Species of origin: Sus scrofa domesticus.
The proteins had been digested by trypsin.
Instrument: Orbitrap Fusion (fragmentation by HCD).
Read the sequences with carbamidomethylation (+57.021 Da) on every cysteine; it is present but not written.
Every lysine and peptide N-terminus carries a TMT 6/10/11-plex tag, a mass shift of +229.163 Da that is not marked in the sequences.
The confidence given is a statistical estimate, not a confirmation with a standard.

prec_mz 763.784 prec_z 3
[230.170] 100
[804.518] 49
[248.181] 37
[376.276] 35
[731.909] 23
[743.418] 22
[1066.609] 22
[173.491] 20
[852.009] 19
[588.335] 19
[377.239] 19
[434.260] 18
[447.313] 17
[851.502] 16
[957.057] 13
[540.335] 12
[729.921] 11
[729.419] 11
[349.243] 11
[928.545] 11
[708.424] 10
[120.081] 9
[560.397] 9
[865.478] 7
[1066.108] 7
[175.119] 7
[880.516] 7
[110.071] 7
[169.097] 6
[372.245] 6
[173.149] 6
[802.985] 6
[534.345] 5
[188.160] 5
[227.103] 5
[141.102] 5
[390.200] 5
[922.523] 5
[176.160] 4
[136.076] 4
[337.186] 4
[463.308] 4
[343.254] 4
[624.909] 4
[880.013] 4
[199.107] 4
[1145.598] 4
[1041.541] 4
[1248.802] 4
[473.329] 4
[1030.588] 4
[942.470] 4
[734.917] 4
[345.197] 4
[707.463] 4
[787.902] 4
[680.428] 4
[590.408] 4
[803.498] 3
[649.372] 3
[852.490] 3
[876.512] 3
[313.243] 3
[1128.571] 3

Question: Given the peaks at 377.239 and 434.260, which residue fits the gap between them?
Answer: The distance between the peaks is 57.021, which fits the residue mass of glycine (G), 57.021.

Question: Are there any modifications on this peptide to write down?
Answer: No modification to report.

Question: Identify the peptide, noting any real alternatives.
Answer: {"FGPGPPCVSKPFIAK": "very strong"}

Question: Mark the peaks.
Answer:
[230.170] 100 cleaved tag
[804.518] 49 y5+
[248.181] 37 none
[376.276] 35 y1+
[731.909] 23 none
[743.418] 22 b10++
[1066.609] 22 none
[173.491] 20 none
[852.009] 19 y11++ isotope
[588.335] 19 b4+
[377.239] 19 b1+
[434.260] 18 b2+
[447.313] 17 y2+
[851.502] 16 y11++
[957.057] 13 y14++
[540.335] 12 none
[729.921] 11 none
[729.419] 11 none
[349.243] 11 a1+
[928.545] 11 y13++
[708.424] 10 none
[120.081] 9 imm(F)
[560.397] 9 y3+
[865.478] 7 b12++
[1066.108] 7 none
[175.119] 7 none
[880.516] 7 y12++ isotope
[110.071] 7 none
[169.097] 6 none
[372.245] 6 none
[173.149] 6 none
[802.985] 6 y10++
[534.345] 5 none
[188.160] 5 none
[227.103] 5 none
[141.102] 5 none
[390.200] 5 none
[922.523] 5 none
[176.160] 4 none
[136.076] 4 none
[337.186] 4 none
[463.308] 4 none
[343.254] 4 none
[624.909] 4 y7++
[880.013] 4 y12++
[199.107] 4 none
[1145.598] 4 none
[1041.541] 4 b8+
[1248.802] 4 y7+
[473.329] 4 none
[1030.588] 4 none
[942.470] 4 b7+
[734.917] 4 none
[345.197] 4 none
[707.463] 4 y4+
[787.902] 4 none
[680.428] 4 none
[590.408] 4 none
[803.498] 3 none
[649.372] 3 none
[852.490] 3 none
[876.512] 3 none
[313.243] 3 none
[1128.571] 3 b9+